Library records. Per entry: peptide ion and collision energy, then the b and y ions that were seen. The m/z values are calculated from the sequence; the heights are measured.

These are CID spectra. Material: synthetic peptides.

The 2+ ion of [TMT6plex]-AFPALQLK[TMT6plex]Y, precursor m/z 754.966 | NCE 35
301.207 31 b1
447.287 2 y5++
448.276 58 b2
531.331 3 y7++
539.339 14 y2
545.328 15 b3
604.866 6 y8++
616.366 9 b4
652.423 12 y3
664.429 63 b8++
729.450 9 b5
780.482 10 y4
857.508 9 b6
893.566 7 y5
964.603 5 y6
970.592 5 b7
1061.656 100 y7
1208.724 13 y8

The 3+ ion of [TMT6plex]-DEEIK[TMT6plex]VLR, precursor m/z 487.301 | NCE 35
175.119 17 y1
288.203 1 y2
345.197 14 b1
372.768 2 y4++
387.271 2 y3
429.310 33 y5++
474.240 8 b2
493.832 6 y6++
537.316 43 b5++
558.353 43 y7++
586.850 83 b6++
603.282 21 b3
643.392 100 b7++
716.366 2 b4

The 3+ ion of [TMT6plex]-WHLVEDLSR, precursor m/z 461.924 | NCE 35
175.119 1 y1
262.151 4 y2
277.158 34 b2++
333.700 100 b3++
359.690 4 y6++
375.235 16 y3
383.234 62 b4++
416.250 11 b1
447.755 25 b5++
490.262 20 y4
505.269 17 b6++
553.308 72 b2
561.811 3 b7++
605.327 2 b8++
619.305 87 y5
666.393 13 b3
718.373 49 y6
765.461 1 b4
831.457 5 y7

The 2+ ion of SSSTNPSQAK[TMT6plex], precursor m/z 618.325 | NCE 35
262.103 1 b3
363.151 2 b4
376.276 24 y1
380.232 8 y5++
437.253 5 y6++
447.313 36 y2
477.194 20 b5
487.777 3 y7++
531.293 12 y8++
574.247 4 b6
575.371 8 y3
661.279 2 b7
662.403 7 y4
759.456 100 y5
789.337 15 b8
860.374 8 b9
873.499 10 y6
974.547 2 y7
1061.579 3 y8

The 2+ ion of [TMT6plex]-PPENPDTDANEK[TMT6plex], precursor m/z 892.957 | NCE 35
376.276 19 y1
505.318 9 y2
553.318 32 b3
619.361 8 y3
667.361 40 b4
690.398 100 y4
764.414 6 b5
805.425 12 y5
906.473 50 y6
980.489 4 b7
1021.500 5 y7
1095.516 72 b8
1118.553 44 y8
1166.553 5 b9
1232.596 26 y9
1280.596 5 b10
1361.638 2 y10
1409.638 16 b11
1458.691 20 y11

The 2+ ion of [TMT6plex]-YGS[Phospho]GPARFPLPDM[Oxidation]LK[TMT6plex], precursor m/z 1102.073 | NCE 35
376.276 36 y1
393.234 1 b1
450.255 2 b2
489.360 11 y2
529.810 2 y7++
573.271 4 b8++
603.344 5 y8++
617.253 5 b3
621.797 5 b9++
636.395 18 y3
674.275 4 b4
678.339 3 b10++
681.394 2 y9++
716.913 6 y10++
726.866 12 b11++
751.422 4 y4
765.439 5 y11++
771.328 12 b5
784.379 8 b12++
793.950 9 y12++
842.365 12 b6
848.475 16 y5
857.897 10 b13++
877.449 10 y13++
905.960 11 y14++
914.439 67 b14++
961.559 9 y6
998.466 29 b7
1058.612 100 y7
1145.534 11 b8
1205.680 12 y8
1242.587 6 b9
1355.671 12 b10
1361.781 7 y9
1432.818 3 y10
1452.724 2 b11
1529.871 6 y11
1567.751 16 b12
1586.893 16 y12
1714.786 2 b13
1810.912 3 y14
1827.870 7 b14

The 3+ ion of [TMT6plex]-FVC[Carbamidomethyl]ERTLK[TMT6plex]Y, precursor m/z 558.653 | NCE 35
182.081 3 y1
377.239 24 b1
455.290 100 y5++
461.244 57 b5++
476.307 40 b2
511.768 8 b6++
519.811 12 y6++
539.339 59 y2
568.310 4 b7++
599.826 13 y7++
636.338 28 b3
649.360 44 y8++
652.423 39 y3
746.939 1 b8++
753.471 55 y4
765.380 53 b4
909.572 1 y5
1022.529 1 b6
1135.613 3 b7

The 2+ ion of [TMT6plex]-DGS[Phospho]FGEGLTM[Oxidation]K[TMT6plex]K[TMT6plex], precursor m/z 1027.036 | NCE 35
345.197 25 b1
376.276 18 y1
402.219 4 b2
569.217 2 b3
640.886 1 y7++
669.397 4 y8++
733.534 11 y2
742.931 7 y9++
773.307 8 b5
839.402 100 b11++
854.941 42 y11++
880.569 16 y3
902.349 33 b6
959.371 6 b7
981.617 21 y4
1072.455 6 b8
1094.701 4 y5
1151.722 42 y6
1173.503 2 b9
1280.765 5 y7
1320.538 2 b10
1337.786 15 y8
1484.855 20 y9
1651.853 1 y10
1677.796 7 b11
1708.875 15 y11

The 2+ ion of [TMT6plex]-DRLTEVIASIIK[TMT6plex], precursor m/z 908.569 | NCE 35
345.197 6 b1
376.276 45 y1
472.274 2 b6++
489.360 32 y2
501.298 10 b2
528.816 7 b7++
564.335 7 b8++
602.444 13 y3
607.851 14 b9++
614.382 2 b3
658.424 2 y10++
664.393 7 b10++
689.476 25 y4
715.430 5 b4
720.935 24 b11++
736.474 100 y11++
760.513 29 y5
844.473 39 b5
873.597 23 y6
943.541 12 b6
972.665 36 y7
1056.625 15 b7
1101.708 7 y8
1127.662 15 b8
1202.756 11 y9
1214.694 11 b9
1315.840 17 y10
1327.778 21 b10
1440.862 31 b11
1471.941 5 y11

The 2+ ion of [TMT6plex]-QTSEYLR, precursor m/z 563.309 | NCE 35
175.119 20 y1
288.203 3 y2
358.229 22 b1
451.266 66 y3
459.276 9 b2
546.308 18 b3
580.309 4 y4
667.341 13 y5
675.351 100 b4
768.389 40 y6
838.414 84 b5
951.498 50 b6

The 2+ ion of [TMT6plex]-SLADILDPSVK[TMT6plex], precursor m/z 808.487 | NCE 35
317.202 2 b1
376.276 6 y1
430.286 3 b2
475.344 2 y2
501.323 3 b3
562.376 1 y3
616.350 24 b4
659.429 100 y4
729.434 10 b5
774.456 6 y5
842.518 7 b6
887.540 4 y6
957.545 77 b7
1000.624 11 y7
1115.651 3 y8
1186.688 2 y9
1240.699 2 b10

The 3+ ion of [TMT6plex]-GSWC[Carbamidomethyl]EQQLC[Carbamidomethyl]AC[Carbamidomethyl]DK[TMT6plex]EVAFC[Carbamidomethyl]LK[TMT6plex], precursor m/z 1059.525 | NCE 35
374.224 2 b2
376.276 19 y1
489.360 11 y2
560.303 7 b3
649.390 9 y3
720.334 11 b4
726.936 100 y8++
784.450 7 y9++
796.459 19 y4
849.376 18 b5
864.465 9 y10++
867.496 28 y5
899.983 11 y11++
966.564 14 y6
977.435 19 b6
979.999 30 y12++
1036.541 30 y13++
1041.484 51 b13++
1095.607 9 y7
1100.570 7 y14++
1105.493 19 b7
1106.005 33 b14++
1155.540 35 b15++
1164.599 9 y15++
1191.058 28 b16++
1218.578 14 b8
1229.121 7 y16++
1264.592 23 b17++
1309.136 7 y17++
1344.608 9 b18++
1378.608 5 b9
1401.150 9 b19++
1402.176 11 y18++
1445.692 9 y19++
1449.645 4 b10
1452.865 9 y8
1567.892 2 y9
1609.676 4 b11
1724.703 39 b12
1727.922 2 y10
1958.990 4 y12